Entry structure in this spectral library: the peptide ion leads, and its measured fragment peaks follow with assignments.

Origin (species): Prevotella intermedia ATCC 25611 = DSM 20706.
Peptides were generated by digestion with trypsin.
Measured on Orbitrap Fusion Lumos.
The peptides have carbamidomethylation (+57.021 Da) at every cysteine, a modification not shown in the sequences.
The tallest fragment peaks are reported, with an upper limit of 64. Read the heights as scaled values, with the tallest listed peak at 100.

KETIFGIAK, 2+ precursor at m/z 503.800
84.080	57	immonium K-17
86.096	45	immonium L/I
101.071	4	?
101.107	7	a1
102.054	5	immonium E
110.071	10	?
120.080	14	immonium F
129.065	9	?
129.102	100	y1-18
130.086	22	y1-17
136.075	12	?
143.118	4	?
147.112	39	y1
157.133	6	?
159.091	7	?
175.118	9	?
185.165	6	?
197.128	4	?
199.107	16	?
200.139	6	y2-18
201.123	5	y2-17
213.123	4	?
215.139	4	?
218.150	17	y2
226.118	4	?
227.102	42	?
233.128	9	?
240.134	24	b2-18
241.117	5	b2-17
244.129	7	?
258.145	51	b2
261.123	5	?
275.207	12	?
276.155	66	?
356.145	23	?
357.148	70	?
358.226	4	?
374.154	5	?
375.159	15	?
387.187	9	?
388.190	29	?
388.255	8	y4
390.235	5	?
405.197	5	?
406.201	21	?
416.184	9	?
419.228	4	int TIFG
467.232	14	?
485.242	19	?
495.281	12	prec-17^2+
535.323	11	y5
545.340	5	?
550.263	4	?
573.298	8	?
590.349	6	?
637.295	6	?
676.365	5	b6
715.443	14	?
749.454	26	y7
759.378	6	?
789.449	6	b7
860.483	7	b8
878.495	24	y8
892.447	4	?
Probability correct: 99%

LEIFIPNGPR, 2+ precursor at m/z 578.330
86.096	18	immonium L/I
102.055	2	immonium E
120.080	4	immonium F
129.102	1	?
175.119	1	y1
197.128	2	?
215.139	34	a2
227.175	1	?
233.165	12	int IF-28
243.134	67	b2
255.145	1	y2-17
261.160	17	int IF
270.648	4	y5^2+
311.196	1	?
312.167	2	y3-17
327.190	2	y6^2+
329.193	2	y3
345.180	1	?
356.218	20	b3
372.192	2	int EIF-18
374.244	4	int IFI
390.202	6	int EIF
424.281	1	?
426.210	2	y4-17
443.236	2	y4
458.265	1	?
475.291	5	a4
480.256	2	?
503.286	7	b4
506.237	2	?
523.262	9	y5-17
540.289	100	y5
600.278	1	?
636.347	2	y6-17
653.373	30	y6
783.415	1	y7-17
800.440	64	y7
896.499	1	y8-17
913.524	44	y8
1024.556	2	y9-18
1042.566	6	y9
Probability correct: 99%